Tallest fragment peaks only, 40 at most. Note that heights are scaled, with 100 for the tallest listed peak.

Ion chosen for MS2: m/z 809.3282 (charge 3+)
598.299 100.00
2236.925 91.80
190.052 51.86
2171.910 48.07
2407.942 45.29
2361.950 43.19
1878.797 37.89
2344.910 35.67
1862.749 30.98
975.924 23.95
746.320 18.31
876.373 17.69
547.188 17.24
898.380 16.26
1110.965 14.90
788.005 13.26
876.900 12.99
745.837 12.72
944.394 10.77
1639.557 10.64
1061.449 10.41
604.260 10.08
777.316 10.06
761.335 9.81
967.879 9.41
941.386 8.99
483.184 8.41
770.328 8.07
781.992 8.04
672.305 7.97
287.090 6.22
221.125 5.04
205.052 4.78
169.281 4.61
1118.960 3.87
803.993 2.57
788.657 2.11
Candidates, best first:
  (ac)-M(ox)DGNAQNM(ox)FHGNHQGDPYYR [probable]
Mods: acetylation on the N-terminus, oxidation on M1 and oxidation on M8; Monoisotopic mass: 2424.9600 Da; Precursor error: +1.1 ppm; Matched intensity: 49%; Backbone bonds with an ion: 8 of 19; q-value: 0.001; Neutral mass: 2424.963 Da
Fragment annotation:
190.052 → b1
483.184 → b5-CH4SO
547.188 → b5
598.299 → y4
672.305 → y11++
745.837 → y12++
876.373 → y14++
975.924 → y16++
1061.449 → y18++
1118.960 → y19++
1862.749 → y15-NH3
2236.925 → y19

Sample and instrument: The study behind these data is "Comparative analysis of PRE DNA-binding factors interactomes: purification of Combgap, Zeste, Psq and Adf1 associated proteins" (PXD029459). The biological source of the sample is Drosophila melanogaster. Recorded for this sample: strain: S2 cells; material: nuclear extract; extract: immunoprecipitation eluate. Proteolysis was carried out with trypsin. Data were collected on Orbitrap Fusion Lumos.